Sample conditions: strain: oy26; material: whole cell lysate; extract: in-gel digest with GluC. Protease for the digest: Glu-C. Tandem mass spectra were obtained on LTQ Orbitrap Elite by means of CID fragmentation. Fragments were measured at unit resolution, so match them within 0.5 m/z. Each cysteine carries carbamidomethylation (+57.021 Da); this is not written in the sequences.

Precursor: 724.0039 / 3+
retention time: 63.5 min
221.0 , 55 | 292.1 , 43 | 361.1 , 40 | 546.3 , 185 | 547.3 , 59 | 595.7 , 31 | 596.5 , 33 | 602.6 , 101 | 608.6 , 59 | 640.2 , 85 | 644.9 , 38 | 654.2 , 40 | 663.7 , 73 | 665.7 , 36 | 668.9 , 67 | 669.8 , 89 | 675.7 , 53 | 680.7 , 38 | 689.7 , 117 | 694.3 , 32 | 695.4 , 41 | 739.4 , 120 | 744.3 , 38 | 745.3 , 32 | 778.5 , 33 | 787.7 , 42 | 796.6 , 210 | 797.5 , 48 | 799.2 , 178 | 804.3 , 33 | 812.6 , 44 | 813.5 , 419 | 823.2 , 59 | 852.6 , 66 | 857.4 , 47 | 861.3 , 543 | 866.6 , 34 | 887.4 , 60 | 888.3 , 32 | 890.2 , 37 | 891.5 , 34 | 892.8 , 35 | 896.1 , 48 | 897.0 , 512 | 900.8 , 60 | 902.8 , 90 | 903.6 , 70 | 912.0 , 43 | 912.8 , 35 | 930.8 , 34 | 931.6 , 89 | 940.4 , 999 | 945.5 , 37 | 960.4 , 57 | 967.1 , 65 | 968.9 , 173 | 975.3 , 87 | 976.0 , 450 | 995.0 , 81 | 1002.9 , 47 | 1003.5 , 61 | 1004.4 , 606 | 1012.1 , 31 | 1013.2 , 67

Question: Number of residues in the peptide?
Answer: The peptide is 20 residues long.

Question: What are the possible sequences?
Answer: YGASAEDVARVCHAHPTLSE (very strong)

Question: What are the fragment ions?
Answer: 940.4 [y17²⁺]; 1004.4 [y19²⁺]; 861.3 [y15²⁺ or b16²⁺]; 796.6 [y14²⁺]; 546.3 [y5]; 968.9 [b18²⁺]; 689.7 [y12²⁺]; 902.8 [b17-H2O²⁺]; 669.8 [y19³⁺]; 975.3 [y18²⁺]; 640.2 [b12²⁺ or b18-H2O³⁺]; 995.0 [y19-H2O²⁺]; 547.3 [y5 iso1]; 221.0 [b2]; 292.1 [b3]; 912.0 [b17²⁺]; 361.1 [b4-H2O]; 744.3 [b14²⁺]; 891.5 [y8]; 694.3 [b7]; 1012.1 [b19²⁺]

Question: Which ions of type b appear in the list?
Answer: b2, b3, b7, b14, b17, b18 and b19.